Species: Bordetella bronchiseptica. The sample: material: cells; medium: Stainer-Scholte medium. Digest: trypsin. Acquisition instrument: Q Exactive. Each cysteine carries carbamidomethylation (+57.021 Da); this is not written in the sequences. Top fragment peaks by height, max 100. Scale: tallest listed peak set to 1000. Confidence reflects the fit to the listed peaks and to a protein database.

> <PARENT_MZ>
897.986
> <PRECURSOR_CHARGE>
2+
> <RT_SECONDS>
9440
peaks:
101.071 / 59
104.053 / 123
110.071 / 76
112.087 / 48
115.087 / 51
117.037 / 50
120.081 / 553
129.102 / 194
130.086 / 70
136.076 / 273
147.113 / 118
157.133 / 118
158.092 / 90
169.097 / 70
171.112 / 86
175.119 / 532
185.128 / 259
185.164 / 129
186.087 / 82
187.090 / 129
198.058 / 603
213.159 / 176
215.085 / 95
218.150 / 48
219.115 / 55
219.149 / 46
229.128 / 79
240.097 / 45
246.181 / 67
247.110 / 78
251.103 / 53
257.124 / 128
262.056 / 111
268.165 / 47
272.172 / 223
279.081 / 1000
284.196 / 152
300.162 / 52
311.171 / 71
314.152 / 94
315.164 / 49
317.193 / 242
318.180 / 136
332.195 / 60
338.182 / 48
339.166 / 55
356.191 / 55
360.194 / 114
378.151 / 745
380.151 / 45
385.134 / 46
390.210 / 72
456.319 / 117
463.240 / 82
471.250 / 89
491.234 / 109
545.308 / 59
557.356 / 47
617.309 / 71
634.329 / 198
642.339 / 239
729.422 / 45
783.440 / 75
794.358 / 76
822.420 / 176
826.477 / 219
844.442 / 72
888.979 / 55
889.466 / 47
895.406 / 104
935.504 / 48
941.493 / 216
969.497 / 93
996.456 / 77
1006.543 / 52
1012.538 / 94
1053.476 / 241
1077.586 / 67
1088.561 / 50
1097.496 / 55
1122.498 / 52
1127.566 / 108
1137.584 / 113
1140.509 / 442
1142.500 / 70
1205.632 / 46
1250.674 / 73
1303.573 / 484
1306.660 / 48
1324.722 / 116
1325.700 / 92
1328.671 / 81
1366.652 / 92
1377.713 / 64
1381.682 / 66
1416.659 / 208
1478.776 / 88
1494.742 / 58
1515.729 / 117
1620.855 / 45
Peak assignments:
m/z 112.087: Imm-R-17
m/z 157.133: a2
m/z 158.092: y1-17
m/z 175.119: y1
m/z 185.128: b2
m/z 229.128: y2-17
m/z 284.196: b3
m/z 300.162: y3-17
m/z 317.193: y3
m/z 545.308: y5
m/z 642.339: y12^2
m/z 729.422: y7
m/z 783.440: b7
m/z 826.477: y8
m/z 888.979: parent-18^2
m/z 889.466: parent-17^2
m/z 969.497: b9
m/z 1012.538: y10
m/z 1127.566: y11
m/z 1137.584: b11
m/z 1250.674: b12
m/z 1381.682: y13-17
m/z 1478.776: b14
m/z 1494.742: y14-17
m/z 1620.855: b16
Candidate peptides:
- ALVLDRDDAPAIVEAAR | 0.99
Mods: none; Chemical formula: C77H131N23O26; Monoisotopic mass: 1793.9636 Da; Share of listed intensity explained: 23%; Backbone bonds with an ion: 11 of 16; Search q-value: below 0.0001; Protein: Acetylornithine aminotransferase 2 (argD2, Q7WDN7); Protein's organism: Bordetella bronchiseptica; Residues whose order the peaks leave open: A1-L2, L4-D5, D8-A9, V13-E14
Looks chimeric with: M[Oxidation]MVLYSGTTCPFSQR [z=2] - b2 279.081, b3 378.151, y3 390.210, b4 491.234, y5 634.329, y6 794.358, y7 895.406, y8 996.456, y9 1053.476, y10 1140.509, y11 1303.573, y12 1416.659, y13 1515.729